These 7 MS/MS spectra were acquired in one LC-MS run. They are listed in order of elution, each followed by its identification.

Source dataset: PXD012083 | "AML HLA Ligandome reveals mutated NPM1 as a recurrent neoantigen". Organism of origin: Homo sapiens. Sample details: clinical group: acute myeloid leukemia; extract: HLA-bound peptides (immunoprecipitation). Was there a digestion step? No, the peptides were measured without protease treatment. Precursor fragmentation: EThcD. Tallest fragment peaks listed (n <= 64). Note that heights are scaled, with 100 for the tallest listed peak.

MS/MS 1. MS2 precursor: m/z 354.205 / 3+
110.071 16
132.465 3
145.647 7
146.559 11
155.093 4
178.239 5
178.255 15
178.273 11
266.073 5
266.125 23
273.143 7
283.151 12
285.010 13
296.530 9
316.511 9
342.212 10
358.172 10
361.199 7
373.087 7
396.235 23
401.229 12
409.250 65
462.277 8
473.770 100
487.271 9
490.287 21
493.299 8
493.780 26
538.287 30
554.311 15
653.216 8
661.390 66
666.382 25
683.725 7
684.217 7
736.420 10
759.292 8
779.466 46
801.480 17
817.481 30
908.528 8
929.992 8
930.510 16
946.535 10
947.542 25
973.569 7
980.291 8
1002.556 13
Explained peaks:
y4 554.311
y7++ +QLK 462.277
z3 +REL 401.229
z4 +H 538.287
z5 +K 666.382
z6 +L 779.466
b2 +HQ 266.125
c1 +H 155.093
c2 +Q 283.151
c3 +L 396.235
c5 +KH 661.390
c6++ +R 409.250
c7 +E 946.535
c7++ 473.770
z7+H 908.528
b3-H2O 361.199
immonium H 110.071
Peptide: HQLKHREL 99%
Chemical formula: C46H77N17O12
Matched intensity: 57%
Cleavages seen: 7 of 7

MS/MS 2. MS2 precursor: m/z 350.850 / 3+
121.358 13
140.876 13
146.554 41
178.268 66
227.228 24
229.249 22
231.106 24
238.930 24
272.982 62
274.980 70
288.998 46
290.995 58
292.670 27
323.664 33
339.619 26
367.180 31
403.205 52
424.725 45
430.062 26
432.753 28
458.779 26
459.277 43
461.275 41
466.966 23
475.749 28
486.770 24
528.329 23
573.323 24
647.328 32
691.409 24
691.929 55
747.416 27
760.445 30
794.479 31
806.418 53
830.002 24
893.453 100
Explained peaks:
y7++ 424.725
z5++ 323.664
z6++ +S 367.180
c7 806.418
c8 +S 893.453
z5+H 647.328
Peptide: TTVSM[Oxidation]PRSR 99%
Chemical formula: C41H75N15O15S
Matched intensity: 22%
Cleavages seen: 5 of 8

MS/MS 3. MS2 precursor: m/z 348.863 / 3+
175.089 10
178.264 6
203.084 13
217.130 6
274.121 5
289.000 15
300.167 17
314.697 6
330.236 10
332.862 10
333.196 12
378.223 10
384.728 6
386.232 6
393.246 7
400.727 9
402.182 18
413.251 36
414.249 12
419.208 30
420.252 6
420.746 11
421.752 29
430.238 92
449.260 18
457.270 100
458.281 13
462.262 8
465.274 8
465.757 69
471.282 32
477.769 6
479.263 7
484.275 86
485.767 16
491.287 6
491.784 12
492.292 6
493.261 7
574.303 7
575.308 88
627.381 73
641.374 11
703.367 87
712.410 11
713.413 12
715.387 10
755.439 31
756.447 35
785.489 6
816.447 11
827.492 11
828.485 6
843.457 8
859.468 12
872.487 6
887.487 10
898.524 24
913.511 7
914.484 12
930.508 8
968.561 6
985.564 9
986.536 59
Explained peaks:
y6++ 386.232
y7++ +A 421.752
y8++ +A 457.270
z4 471.282
z5 +R 627.381
z6 +Q 755.439
z6++ 378.223
z8++ +AA 449.260
b2 +MA 203.084
b3 +A 274.121
b4 +Q 402.182
c4 419.208
c5 +R 575.308
c6 +Q 703.367
c7 +R 859.468
c7++ 430.238
c8 +A 930.508
c8++ 465.757
z6+H 756.447
z8+H 898.524
c5-H 574.303
a2 175.089
Peptide: MAAQRQRAL 99%
Chemical formula: C42H77N17O12S
Matched intensity: 60%
Cleavages seen: 8 of 8

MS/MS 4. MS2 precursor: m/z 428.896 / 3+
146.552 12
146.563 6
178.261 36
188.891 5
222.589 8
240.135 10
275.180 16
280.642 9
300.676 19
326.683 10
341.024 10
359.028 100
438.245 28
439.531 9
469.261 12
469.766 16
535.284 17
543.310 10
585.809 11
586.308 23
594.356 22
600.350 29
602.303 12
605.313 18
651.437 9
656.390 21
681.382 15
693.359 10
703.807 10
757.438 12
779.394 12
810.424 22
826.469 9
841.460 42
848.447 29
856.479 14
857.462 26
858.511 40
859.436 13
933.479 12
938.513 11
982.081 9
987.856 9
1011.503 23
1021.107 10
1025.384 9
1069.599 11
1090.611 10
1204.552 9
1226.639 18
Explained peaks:
z5 605.313
z7 +RS 848.447
z8 +Y 1011.503
c2 +TR 275.180
c3 +Y 438.245
c4 +R 594.356
c5 +S 681.382
c6 +E 810.424
c7 +K 938.513
c7++ 469.766
c8++ +M 535.284
c9++ +T 585.809
Peptide: TRYRSEKMTL 99%
Chemical formula: C54H93N17O17S
Matched intensity: 26%
Cleavages seen: 8 of 9

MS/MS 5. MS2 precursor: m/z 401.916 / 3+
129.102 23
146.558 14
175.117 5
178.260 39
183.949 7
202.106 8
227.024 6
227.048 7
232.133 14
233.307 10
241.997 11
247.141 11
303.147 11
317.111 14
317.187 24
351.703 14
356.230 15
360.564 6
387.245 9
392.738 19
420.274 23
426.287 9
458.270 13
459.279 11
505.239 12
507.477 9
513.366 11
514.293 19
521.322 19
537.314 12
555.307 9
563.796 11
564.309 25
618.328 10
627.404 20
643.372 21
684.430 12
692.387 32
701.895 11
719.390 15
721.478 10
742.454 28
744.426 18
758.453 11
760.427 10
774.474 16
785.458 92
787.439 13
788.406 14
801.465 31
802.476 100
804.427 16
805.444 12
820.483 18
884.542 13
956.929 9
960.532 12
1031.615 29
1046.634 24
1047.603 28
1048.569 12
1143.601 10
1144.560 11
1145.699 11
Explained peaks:
y1 +R 175.117
z4 513.366
z5 +N 627.404
z6 +G 684.430
z8 +VT 884.542
z9 +F 1031.615
c3 +RFV 420.274
c4 +T 521.322
c6 +GN 692.387
c7 +K 820.483
c9 +IL 1046.634
y7-NH3++ 392.738
int NKI 356.230
Peptide: RFVTGNKILR 99%
Chemical formula: C54H94N18O13
Matched intensity: 21%
Cleavages seen: 8 of 9

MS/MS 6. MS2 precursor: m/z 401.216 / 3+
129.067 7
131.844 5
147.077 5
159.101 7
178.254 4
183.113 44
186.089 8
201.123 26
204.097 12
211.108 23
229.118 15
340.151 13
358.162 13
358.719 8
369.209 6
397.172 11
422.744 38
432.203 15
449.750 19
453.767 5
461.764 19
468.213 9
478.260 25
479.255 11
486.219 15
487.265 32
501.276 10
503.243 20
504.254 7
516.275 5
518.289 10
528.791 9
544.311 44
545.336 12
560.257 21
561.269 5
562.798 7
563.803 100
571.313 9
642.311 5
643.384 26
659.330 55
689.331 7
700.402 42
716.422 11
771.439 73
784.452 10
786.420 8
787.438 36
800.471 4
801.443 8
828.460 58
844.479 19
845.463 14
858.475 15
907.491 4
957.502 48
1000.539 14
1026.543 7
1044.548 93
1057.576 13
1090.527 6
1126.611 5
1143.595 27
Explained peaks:
y6 716.422
y6++ 358.719
y8 +GA 844.479
y8++ 422.744
y9++ +E 487.265
z1 +R 159.101
z4 +KAW 544.311
z5 +V 643.384
z6 +G 700.402
z7 +A 771.439
z8 +G 828.460
z9 +E 957.502
z9++ 479.255
z10++ +V 528.791
b2 +EV 229.118
b3 +E 358.162
b5 +GA 486.219
b7 +GV 642.311
c1 +E 147.077
c4 +VEG 432.203
c5 +A 503.243
c7 +GV 659.330
c8 +K 787.438
c9 +A 858.475
c10 +W 1044.548
y9-H2O++ 478.260
z10+H 1057.576
b2-H2O 211.108
b3-H2O 340.151
b4-H2O 397.172
b5-H2O 468.213
c8-H 786.420
a2 201.123
int GA 129.067
int GAG 186.089
Peptide: EVEGAGVKAWR 99%
Chemical formula: C53H84N16O16
Matched intensity: 68%
Cleavages seen: 10 of 10

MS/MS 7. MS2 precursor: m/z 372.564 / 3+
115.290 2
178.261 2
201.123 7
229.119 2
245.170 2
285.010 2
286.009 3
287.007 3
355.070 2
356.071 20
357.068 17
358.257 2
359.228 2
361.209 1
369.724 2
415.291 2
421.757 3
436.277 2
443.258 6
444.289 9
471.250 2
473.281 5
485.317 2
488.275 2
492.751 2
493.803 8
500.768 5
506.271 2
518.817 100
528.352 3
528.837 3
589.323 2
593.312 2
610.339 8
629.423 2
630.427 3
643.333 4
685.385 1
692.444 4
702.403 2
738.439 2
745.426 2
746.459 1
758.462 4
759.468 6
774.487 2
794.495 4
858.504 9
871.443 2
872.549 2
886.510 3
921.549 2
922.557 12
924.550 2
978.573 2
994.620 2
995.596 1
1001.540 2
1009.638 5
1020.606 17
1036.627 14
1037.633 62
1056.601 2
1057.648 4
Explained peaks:
y6 774.487
y7++ +I 444.289
z3 +RKK 415.291
z5 +TL 629.423
z6 +E 758.462
z7++ +I 436.277
b2 +DI 229.119
b4 +IE 471.250
b6 +TL 685.385
c3 +DII 359.228
c4 +E 488.275
c5 +T 589.323
c6 +L 702.403
c7 +R 858.504
c8++ +K 493.803
z5+H 630.427
a2 201.123
Peptide: DIIETLRKK 90%
Chemical formula: C49H90N14O15
Matched intensity: 15%
Cleavages seen: 7 of 8